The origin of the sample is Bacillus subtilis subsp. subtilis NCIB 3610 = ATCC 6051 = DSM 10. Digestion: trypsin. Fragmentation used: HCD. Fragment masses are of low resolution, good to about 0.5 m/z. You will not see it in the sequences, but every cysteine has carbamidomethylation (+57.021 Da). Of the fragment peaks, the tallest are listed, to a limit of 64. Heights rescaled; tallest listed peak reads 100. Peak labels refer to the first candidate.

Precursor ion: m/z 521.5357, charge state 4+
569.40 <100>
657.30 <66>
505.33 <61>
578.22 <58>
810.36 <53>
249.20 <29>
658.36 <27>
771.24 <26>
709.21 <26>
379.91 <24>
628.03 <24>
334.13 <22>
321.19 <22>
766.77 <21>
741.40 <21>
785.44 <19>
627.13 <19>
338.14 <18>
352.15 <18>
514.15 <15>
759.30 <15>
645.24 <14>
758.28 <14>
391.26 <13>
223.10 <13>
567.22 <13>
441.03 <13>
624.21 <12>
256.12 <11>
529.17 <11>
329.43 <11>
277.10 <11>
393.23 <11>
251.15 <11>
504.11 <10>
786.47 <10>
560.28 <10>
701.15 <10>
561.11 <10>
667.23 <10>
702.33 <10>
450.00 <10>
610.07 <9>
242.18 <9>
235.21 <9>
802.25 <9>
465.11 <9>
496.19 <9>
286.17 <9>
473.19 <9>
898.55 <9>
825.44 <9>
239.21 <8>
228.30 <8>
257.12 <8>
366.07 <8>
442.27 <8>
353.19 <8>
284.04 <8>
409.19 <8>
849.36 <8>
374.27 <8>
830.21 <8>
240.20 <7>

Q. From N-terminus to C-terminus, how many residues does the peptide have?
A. It contains 18 residues.

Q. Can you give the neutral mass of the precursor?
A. The expression (m/z − 1.00728) × 4 evaluates to 2082.114 Da.

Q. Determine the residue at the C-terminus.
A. Lysine (K)

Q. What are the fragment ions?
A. 657.30: y6, 578.22: y10^2 or y15^3, 810.36: y14^2, 658.36: y6 iso1, 709.21: y12^2, 334.13: b3-H2O or b6^2, 785.44: y7, 352.15: b3, 529.17: b9^2, 786.47: y7 iso1, 560.28: y5, 667.23: b6, 465.11: b4, 286.17: y2-NH3, 473.19: y4, 898.55: y8, 830.21: b7

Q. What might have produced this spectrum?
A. TSYLSDYVQQIKPSGIRK, 99%

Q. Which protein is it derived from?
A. Putative aminotransferase YugH (yugH, Q795M6), residues 2 to 19.

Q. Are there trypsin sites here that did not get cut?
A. Yes, 1: after R17.

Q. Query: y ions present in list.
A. y4, y5, y6, y7, y8, y12 and y14.